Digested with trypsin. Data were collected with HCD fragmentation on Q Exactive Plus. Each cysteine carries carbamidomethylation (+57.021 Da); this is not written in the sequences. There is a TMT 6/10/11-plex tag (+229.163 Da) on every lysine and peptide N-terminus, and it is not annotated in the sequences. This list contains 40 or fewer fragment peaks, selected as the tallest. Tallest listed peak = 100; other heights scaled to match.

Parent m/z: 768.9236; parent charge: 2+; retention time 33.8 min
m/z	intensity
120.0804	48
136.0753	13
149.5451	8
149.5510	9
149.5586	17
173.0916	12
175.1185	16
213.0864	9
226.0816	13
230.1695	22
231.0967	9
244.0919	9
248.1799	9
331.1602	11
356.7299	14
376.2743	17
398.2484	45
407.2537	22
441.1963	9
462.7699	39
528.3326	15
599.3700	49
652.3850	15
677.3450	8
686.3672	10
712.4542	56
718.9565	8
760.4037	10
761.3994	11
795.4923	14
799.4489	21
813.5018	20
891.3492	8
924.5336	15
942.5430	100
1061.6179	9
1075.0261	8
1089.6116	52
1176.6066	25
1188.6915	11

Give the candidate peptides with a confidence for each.
AVQAITEFVGTAT
Confidence in the match: high

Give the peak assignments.
b3 = 528.3326; b4 = 599.3700; b5 = 712.4542; b6 = 813.5018; b7 = 942.5430; b8 = 1089.6116; y2-H2O = 173.0916; y4-H2O = 331.1602; b6-H2O = 795.4923; b7-H2O = 924.5336; a8 = 1061.6179; internal TE-H2O = 213.0864; internal TE = 231.0967; F immonium = 120.0804; whole tag = 230.1695

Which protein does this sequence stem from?
Protein BCP1 (CTHT_0034510, G0S6D3, Chaetomium thermophilum), residues 284 to 296.

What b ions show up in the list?
b3, b4, b5, b6, b7 and b8.

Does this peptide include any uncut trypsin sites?
Missed cleavages: none.